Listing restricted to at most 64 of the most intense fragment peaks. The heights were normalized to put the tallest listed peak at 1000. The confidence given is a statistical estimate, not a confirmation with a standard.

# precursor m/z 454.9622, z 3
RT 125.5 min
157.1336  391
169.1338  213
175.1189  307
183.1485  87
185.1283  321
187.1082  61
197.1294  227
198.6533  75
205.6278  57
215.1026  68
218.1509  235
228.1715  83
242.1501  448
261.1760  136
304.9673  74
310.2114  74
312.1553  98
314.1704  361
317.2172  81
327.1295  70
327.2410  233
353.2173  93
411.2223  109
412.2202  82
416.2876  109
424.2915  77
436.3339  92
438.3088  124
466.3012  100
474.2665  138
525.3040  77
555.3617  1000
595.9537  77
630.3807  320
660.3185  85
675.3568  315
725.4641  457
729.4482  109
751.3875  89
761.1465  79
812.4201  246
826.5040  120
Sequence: VKVPLPVDVVVAK, 99%
Theoretical neutral mass: 1361.8646 Da
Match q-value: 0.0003
From protein: Phosphoglycerate kinase (pgk, Q9I5Y4)
Position in protein: 249-261
Precursor neutral mass: 1361.865 Da
Annotated peaks:
y2: 218.1509
y3: 317.2172
y4: 416.2876
y6: 630.3807
y7: 729.4482
y8: 826.5040
b2: 228.1715
b3: 327.2410
b4: 424.2915
b3-NH3: 310.2114

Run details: The material is from Pseudomonas aeruginosa PAO1. Sample conditions: material: cells; medium: M9 minimal medium; time: 16 h (mid-log phase). Peptides were generated by digestion with trypsin. The experiment used Q Exactive as its mass spectrometer.